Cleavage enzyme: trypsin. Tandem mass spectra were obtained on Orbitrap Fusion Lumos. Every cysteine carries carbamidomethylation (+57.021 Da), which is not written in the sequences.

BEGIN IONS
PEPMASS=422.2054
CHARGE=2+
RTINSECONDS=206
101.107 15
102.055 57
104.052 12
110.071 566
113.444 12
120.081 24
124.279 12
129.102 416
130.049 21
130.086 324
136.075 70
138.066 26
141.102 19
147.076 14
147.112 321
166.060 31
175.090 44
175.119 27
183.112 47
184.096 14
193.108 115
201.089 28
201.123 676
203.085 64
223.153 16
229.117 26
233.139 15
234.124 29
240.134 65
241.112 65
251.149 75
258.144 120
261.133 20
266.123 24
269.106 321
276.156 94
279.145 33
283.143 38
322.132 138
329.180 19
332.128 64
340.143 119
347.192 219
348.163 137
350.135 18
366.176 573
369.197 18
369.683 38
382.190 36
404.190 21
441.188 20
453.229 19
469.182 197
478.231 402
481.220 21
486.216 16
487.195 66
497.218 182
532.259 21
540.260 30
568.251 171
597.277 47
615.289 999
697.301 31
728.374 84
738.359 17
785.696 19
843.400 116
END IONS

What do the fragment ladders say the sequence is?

The precursor ion (m/z 422.2054, charge 2+) has a neutral mass of 842.396 Da.

y ions read from the C-terminal end; the starting point is water plus a proton (19.018):
y1 147.112: +128.094 = K
y2 276.156: +129.044 = E
y3 347.192: +71.036 = A
y4 478.231: +131.039 = M
y5 615.289: +137.058 = H
y6 728.374: +113.085 = L/I
Beyond the last y ion, up to the whole peptide (MH+): 115.03 = D

b ions: N-terminus first, starting mass one proton (1.007):
b2 229.117: +228.110 = a gap consistent with D + L/I, or E + V, or M + P
b3 366.176: +137.059 = H
b4 497.218: +131.042 = M
b5 568.251: +71.033 = A
b6 697.301: +129.050 = E
Last b ion to MH+ minus water: 128.09 = K

We match the spectrum to DLHMAEK, calculated mass 842.396 Da. The steps do not tell L from I, so the letters chosen there are not shown by the ladders.

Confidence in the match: high
Interpreted peaks: y1 +K 147.112, y2 +E 276.156, y3 +A 347.192, y4 +M 478.231, y5 +H 615.289, y6 +L 728.374, b2 +DL 229.117, b3 +H 366.176, b4 +M 497.218, b5 +A 568.251, b6 +E 697.301, y1-H2O 129.102, y1-NH3 130.086, y2-H2O 258.144, y3-H2O 329.180, y5-H2O 597.277, b3-H2O 348.163, b6-H2O++ 340.143, a2 201.123, a5 540.260, prec 843.400, internal-MA-CO 175.090, internal-MA 203.085, internal-LH-CO 223.153, internal-HM-CO 241.112, internal-LH 251.149, internal-HM 269.106, internal-MAE 332.128, internal-LHM 382.190, internal-LHMA 453.229, internal-HMAE 469.182, imm K 101.107, imm E 102.055, imm M 104.052, imm H 110.071